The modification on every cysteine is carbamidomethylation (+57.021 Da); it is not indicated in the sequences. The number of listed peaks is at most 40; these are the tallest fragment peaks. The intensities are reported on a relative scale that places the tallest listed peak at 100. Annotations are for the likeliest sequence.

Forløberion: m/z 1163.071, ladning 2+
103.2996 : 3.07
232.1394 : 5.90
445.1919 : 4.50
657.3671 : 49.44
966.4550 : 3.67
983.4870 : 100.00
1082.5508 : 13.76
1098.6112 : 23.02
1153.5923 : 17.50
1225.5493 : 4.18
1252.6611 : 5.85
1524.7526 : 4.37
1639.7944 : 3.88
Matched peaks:
ion	m/z
y2	232.1394
y6	657.3671
y9	983.4870
y10	1082.5508
y11	1153.5923
y12	1252.6611
y16	1639.7944
b4	445.1919
y9-NH3	966.4550
Proposed peptide: SLDELQDGSQVAVPNDPTNLGR [90%]
Mods: none; Formula: C96H157N29O38; Monoisotopic mass: 2324.1244 Da; Cleavages seen: 8 of 21; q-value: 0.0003; Neutral mass: 2324.127 Da; Residues whose order the peaks leave open: S1-E4, L5-Q6, D7-Q10, P14-D16, P17-L20, G21-R22

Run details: Protease used: trypsin. These spectra were measured on Q Exactive HF.